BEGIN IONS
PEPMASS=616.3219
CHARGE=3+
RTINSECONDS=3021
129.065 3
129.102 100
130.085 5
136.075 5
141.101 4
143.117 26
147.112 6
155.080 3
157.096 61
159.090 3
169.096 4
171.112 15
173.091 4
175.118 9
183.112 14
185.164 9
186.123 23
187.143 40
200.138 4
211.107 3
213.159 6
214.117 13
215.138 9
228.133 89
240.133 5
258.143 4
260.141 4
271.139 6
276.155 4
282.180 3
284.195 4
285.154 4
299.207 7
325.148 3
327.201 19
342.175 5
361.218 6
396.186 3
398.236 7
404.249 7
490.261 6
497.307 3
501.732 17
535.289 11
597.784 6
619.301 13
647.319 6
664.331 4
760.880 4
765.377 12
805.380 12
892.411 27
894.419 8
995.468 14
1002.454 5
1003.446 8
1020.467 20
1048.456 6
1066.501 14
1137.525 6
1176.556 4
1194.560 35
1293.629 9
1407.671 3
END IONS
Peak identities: 147.112 is y1+ +K, 276.155 is y2+ +E, 404.249 is y3+ +K, 535.289 is y4+ +M, 664.331 is y5+ +E, 765.377 is y6+ +T, 894.419 is y7+ +E, 995.468 is y8+ +T, 1066.501 is y9+ +A, 1194.560 is y11+ +GA, 597.784 is y11++, 1293.629 is y12+ +V, 647.319 is y12++, 1407.671 is y13+ +N, 760.880 is y14++ +I, 157.096 is b2+ +GV, 228.133 is b3+ +A, 327.201 is b4+ +V, 130.085 is y1-NH3+, 258.143 is y2-H2O+, 1176.556 is y11-H2O+, 129.102 is a2+, 200.138 is a3+, 299.207 is a4+, 129.065 is internal-GA, 143.117 is internal-VA-CO, 155.080 is internal-AT-H2O, 171.112 is internal-VA, 173.091 is internal-AT, 185.164 is internal-VI-CO, 186.123 is internal-NV-CO, 213.159 is internal-VI, 214.117 is internal-NV, 260.141 is internal-MK, 271.139 is internal-NVG, 284.195 is internal-AVI, 342.175 is internal-NVGA, 398.236 is internal-AVIN
Suggested sequence: GVAVINVGAATETEMKEK
Reliability: 99%
Mods: none | Calculated mass: 1845.9506 Da | Precursor mass error: -3.6 ppm | Matched intensity: 70% | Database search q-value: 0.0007 | Precursor neutral mass: 1845.944 Da | Order taken from the database: G1-V2, G8-A9

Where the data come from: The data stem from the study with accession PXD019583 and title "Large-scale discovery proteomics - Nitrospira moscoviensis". Species sampled: Nitrospira moscoviensis. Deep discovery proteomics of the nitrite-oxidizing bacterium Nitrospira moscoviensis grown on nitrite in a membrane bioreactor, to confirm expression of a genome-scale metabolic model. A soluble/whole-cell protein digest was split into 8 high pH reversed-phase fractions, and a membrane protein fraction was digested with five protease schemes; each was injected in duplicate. Sample conditions: run type: fraction series; strain: M-1; genome: NZ_CP011801.1; material: cells; medium: NOB mineral salts medium with nitrite; setting: membrane bioreactor, steady state; extract: soluble protein fraction, high pH reversed-phase fractionated; fraction: high pH fraction 3. The protease here was trypsin. Spectrometer: Q Exactive.